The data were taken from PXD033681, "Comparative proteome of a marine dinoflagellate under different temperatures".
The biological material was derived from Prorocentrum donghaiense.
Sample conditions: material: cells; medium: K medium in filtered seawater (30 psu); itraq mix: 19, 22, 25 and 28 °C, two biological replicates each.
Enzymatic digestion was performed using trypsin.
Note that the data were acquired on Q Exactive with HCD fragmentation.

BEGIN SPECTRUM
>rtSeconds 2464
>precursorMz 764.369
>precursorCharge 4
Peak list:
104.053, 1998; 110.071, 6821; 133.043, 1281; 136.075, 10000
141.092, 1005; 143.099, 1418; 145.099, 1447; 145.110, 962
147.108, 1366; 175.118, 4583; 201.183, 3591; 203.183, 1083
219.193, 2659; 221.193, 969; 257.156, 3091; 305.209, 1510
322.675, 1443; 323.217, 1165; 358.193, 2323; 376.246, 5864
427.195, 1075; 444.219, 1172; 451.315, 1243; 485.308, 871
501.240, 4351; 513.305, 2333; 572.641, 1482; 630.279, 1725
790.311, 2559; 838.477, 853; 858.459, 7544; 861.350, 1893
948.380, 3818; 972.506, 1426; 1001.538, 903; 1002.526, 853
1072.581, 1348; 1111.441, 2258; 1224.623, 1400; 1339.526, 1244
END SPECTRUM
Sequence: (+304.21)-AHMAYIGRPLVSDPMYSAC(+57.02)EGPGDR (prob. 0.99)
Bond coverage: 13 of 24 | Residues whose order the peaks leave open: Y5-D13, P14-M15, P22-D24
Labelled peaks: 175.118 -> y1, 444.219 -> y4, 501.240 -> y5, 630.279 -> y6, 790.311 -> y7, 861.350 -> y8, 948.380 -> y9, 1111.441 -> y10, 1339.526 -> y12, 376.246 -> b1, 513.305 -> b2, 257.156 -> b2(2+), 322.675 -> b3(2+), 358.193 -> b4(2+), 858.459 -> b13(2+), 572.641 -> b13(3+), 972.506 -> b15(2+), 427.195 -> y4-NH3, 485.308 -> a2, 104.053 -> M immonium, 110.071 -> H immonium, 133.043 -> C(cam) immonium, 136.075 -> Y immonium, 305.209 -> tag ion